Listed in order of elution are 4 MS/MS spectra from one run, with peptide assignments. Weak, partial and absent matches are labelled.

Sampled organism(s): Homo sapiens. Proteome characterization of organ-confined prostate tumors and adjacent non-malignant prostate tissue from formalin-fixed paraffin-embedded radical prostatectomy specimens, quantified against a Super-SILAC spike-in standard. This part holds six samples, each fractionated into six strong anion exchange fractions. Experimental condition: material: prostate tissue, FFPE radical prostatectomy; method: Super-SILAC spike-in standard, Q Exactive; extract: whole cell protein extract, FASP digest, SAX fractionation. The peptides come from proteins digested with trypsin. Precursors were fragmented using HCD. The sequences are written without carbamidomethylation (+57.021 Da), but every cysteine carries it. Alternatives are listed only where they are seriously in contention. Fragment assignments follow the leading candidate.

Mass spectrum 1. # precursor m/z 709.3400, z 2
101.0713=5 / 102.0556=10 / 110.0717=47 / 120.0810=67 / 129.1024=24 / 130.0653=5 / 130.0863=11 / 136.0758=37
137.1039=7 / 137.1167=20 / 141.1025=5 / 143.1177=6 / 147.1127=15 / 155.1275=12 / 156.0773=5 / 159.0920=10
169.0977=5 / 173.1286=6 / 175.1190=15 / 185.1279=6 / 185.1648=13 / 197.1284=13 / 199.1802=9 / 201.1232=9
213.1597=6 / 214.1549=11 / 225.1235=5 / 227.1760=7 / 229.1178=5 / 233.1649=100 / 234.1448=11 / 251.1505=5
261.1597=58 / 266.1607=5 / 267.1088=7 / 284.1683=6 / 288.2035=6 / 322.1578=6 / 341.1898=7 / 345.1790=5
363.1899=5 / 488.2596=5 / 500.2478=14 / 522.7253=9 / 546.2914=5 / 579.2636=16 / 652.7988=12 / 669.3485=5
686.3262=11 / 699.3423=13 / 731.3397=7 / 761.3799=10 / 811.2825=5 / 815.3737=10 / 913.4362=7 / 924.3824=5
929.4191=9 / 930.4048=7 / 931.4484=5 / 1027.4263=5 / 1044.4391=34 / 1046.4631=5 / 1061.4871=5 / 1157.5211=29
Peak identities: 147.11 = y1, 234.14 = y2, 363.19 = y3, 500.25 = y4, 686.33 = y5, 815.37 = y6, 930.40 = y7, 1044.44 = y8, 522.73 = y8 2+, 1157.52 = y9, 579.26 = y9 2+, 652.80 = y10 2+, 261.16 = b2, 129.10 = y1-H2O, 130.09 = y1-NH3, 345.18 = y3-H2O, 233.16 = a2, 267.11 = internal-HE, 102.06 = E immonium, 110.07 = H immonium, 120.08 = F immonium, 159.09 = W immonium
Call: IFINN[Deamidated]EWHESK
Assignment confidence: moderate, 65%
Other possibilities: IFIN[Deamidated]NEWHESK, very low, 35%
Same sequence; the site is what is uncertain.
Protein's organism: Homo sapiens

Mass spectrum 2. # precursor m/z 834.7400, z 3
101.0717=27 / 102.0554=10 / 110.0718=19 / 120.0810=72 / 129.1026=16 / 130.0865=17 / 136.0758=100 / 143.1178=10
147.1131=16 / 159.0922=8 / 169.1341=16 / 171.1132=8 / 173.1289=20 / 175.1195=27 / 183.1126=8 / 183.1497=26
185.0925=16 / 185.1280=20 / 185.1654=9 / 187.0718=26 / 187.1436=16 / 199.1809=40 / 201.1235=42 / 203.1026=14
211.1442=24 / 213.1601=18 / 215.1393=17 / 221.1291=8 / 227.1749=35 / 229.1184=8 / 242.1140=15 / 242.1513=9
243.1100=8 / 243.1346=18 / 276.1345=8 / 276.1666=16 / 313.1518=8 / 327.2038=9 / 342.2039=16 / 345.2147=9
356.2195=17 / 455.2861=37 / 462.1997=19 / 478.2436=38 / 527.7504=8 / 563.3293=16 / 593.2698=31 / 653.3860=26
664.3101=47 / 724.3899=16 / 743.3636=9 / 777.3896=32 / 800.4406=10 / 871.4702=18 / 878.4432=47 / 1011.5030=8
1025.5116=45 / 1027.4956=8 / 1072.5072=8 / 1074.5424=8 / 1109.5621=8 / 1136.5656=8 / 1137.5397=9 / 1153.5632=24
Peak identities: 175.12 = y1, 276.17 = y2, 478.24 = y4, 593.27 = y5, 664.31 = y6, 777.39 = y7, 878.44 = y8, 1025.51 = y9, 1153.56 = y10, 276.13 = b2, 462.20 = b4, 743.36 = b7, 1072.51 = b10, 1011.50 = y18-H2O 2+, 101.07 = a1, 183.15 = internal-PL-CO, 185.13 = internal-LA, 187.07 = internal-GE, 187.14 = internal-TL-CO, 211.14 = internal-PL, 215.14 = internal-TL, 242.15 = internal-LQ, 243.11 = internal-NQ, 102.06 = E immonium, 120.08 = F immonium, 136.08 = Y immonium
Call: QFGEPLASNQYLQFTLADMATR picked at isotope +1
Assignment confidence: high, 85%
Other possibilities: none found
Calculated monoisotopic mass: 2500.2057 Da | Bond coverage: 13 of 21 | Protein's organism: Homo sapiens

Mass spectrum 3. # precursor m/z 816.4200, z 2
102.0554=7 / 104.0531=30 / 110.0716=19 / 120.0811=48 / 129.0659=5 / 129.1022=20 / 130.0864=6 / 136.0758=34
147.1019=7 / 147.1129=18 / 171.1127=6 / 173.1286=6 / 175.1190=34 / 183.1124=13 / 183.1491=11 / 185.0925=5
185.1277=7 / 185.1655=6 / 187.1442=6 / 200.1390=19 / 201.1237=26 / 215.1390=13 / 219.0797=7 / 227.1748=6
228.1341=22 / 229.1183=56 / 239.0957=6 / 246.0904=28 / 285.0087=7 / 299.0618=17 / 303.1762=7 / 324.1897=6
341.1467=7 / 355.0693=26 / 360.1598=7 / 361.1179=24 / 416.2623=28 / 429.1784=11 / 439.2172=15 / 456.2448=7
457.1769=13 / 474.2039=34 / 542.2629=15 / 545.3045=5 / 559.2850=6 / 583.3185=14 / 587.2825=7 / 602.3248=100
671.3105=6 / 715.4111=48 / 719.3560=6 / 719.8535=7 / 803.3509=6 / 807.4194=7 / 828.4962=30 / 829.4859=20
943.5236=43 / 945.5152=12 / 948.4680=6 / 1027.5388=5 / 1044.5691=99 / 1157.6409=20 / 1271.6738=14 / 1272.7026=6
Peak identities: 175.12 = y1, 303.18 = y2, 416.26 = y3, 545.30 = y4, 602.32 = y5, 715.41 = y6, 828.50 = y7, 943.52 = y8, 1044.57 = y9, 1157.64 = y10, 229.12 = b2, 360.16 = b3, 474.20 = b4, 587.28 = b5, 803.35 = b7, 1027.54 = y9-NH3, 457.18 = b4-NH3, 671.31 = b6-NH3, 201.12 = a2, 807.42 = prec-NH3 2+, 171.11 = internal-LG, 187.14 = internal-LT-CO, 200.14 = internal-NL-CO, 215.14 = internal-LT, 227.17 = internal-LL, 228.13 = internal-NL, 246.09 = internal-MN, 361.12 = internal-DMN, 102.06 = E immonium, 104.05 = M immonium
Call: IDMNLTDLLGELQR picked at isotope +1
Assignment confidence: moderate, 80%
Other possibilities: IDMN[Deamidated]LTDLLGELQR, very low, 10%
A deamidated peptide is hard to tell from a heavier isotope of the unmodified one.

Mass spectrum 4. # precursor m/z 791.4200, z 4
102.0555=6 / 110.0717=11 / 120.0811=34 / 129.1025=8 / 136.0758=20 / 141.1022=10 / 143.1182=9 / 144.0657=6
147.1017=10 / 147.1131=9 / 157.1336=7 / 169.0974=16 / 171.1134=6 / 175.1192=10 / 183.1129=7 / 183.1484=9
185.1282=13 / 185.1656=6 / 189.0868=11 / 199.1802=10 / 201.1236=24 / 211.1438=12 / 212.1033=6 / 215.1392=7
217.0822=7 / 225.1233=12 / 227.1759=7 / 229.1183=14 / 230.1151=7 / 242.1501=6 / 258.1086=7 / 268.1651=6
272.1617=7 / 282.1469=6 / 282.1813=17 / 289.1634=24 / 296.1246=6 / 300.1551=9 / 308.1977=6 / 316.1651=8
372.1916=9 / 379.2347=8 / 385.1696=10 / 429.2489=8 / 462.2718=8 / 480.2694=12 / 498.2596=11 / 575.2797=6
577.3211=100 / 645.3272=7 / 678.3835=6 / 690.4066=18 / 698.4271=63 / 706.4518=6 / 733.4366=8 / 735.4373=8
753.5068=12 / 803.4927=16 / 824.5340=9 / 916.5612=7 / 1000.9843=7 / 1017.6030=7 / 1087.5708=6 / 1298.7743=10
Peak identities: 175.12 = y1, 480.27 = y4, 577.32 = y5, 289.16 = y5 2+, 690.41 = y6, 803.49 = y7, 916.56 = y8, 1017.60 = y9, 1298.77 = y12, 698.43 = y13 2+, 217.08 = b2, 385.17 = b4, 498.26 = b5, 645.33 = b6, 296.12 = b3-H2O, 189.09 = a2, 141.10 = internal-PA-CO, 157.13 = internal-AL-CO, 169.10 = internal-PA, 183.11 = internal-LS-H2O, 183.15 = internal-PL-CO, 185.13 = internal-AL, 199.18 = internal-IL-CO, 201.12 = internal-LS, 211.14 = internal-PL, 212.10 = internal-NP, 215.14 = internal-TI, 227.18 = internal-IL, 230.12 = internal-TQ, 258.11 = internal-QE, 282.18 = internal-PAL, 308.20 = internal-PPL, 379.23 = internal-PPLA, 429.25 = internal-PALF, 102.06 = E immonium, 110.07 = H immonium, 120.08 = F immonium
Call: DTPALFNFTTQELSSNPPLATILIPPHAR picked at isotope +1
Assignment confidence: low, 60%
Other possibilities: DTPALFNFTTQELSSN[Deamidated]PPLATILIPPHAR, very low, 10%; DTPALFN[Deamidated]FTTQELSSNPPLATILIPPHAR, very low, 10%; DTPALFNFTTQ[Deamidated]ELSSNPPLATILIPPHAR, very low, 5%
Protein's organism: Homo sapiens